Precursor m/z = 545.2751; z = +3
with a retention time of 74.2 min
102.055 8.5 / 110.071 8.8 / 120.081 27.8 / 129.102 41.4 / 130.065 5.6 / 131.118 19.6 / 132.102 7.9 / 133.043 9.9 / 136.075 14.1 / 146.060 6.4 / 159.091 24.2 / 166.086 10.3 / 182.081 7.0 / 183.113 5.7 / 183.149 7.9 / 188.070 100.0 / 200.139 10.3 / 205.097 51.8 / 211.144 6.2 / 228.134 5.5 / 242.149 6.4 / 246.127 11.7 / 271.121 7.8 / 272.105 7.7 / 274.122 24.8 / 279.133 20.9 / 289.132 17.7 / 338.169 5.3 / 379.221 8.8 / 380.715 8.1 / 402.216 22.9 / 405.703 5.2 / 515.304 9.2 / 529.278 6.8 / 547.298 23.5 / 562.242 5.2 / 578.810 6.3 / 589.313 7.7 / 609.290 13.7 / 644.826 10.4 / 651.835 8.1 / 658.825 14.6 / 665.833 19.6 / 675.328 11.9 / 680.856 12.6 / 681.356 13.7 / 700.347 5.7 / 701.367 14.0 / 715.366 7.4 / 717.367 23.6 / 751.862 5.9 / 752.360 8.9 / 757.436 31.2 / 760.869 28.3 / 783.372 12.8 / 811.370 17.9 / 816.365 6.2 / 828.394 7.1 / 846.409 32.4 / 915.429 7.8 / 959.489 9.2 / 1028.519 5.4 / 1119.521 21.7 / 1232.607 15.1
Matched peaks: E immonium at 102.055 | C(cam) immonium at 133.043 | W immonium at 159.091 | y1 at 205.097 | a2 at 246.127 | b2 at 274.122 | b5²⁺ at 338.169 | b3 at 402.216 | b4 at 515.304 | y4 at 589.313 | b10²⁺ at 665.833 | b5 at 675.328 | y10²⁺ at 680.856 | y10²⁺ 13C at 681.356 | y5-NH3 at 700.347 | b11²⁺ at 715.366 | y5 at 717.367 | y11-H2O²⁺ at 751.862 | y11-NH3²⁺ at 752.360 | y11²⁺ at 760.869 | y6-H2O at 828.394 | y6 at 846.409 | y7 at 959.489 | y8 at 1119.521 | y9 at 1232.607
Assignment: LC(cam)KIC(cam)IEQREVW
Confidence in the match: secure
Runners-up: n/a
Mods: carbamidomethylation on C2 and carbamidomethylation on C5; Chemical formula: C71H116N20O20S2; Monoisotopic mass: 1632.8116 Da; Matched intensity: 42%; Bond coverage: 10 of 11; Taxon: Homo sapiens; Order taken from the database: R9-E10

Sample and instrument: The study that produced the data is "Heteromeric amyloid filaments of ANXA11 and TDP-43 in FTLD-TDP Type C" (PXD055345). Species sampled: Homo sapiens. The digestion used chymotrypsin. Tandem mass spectra were obtained on Q Exactive Plus by means of HCD fragmentation.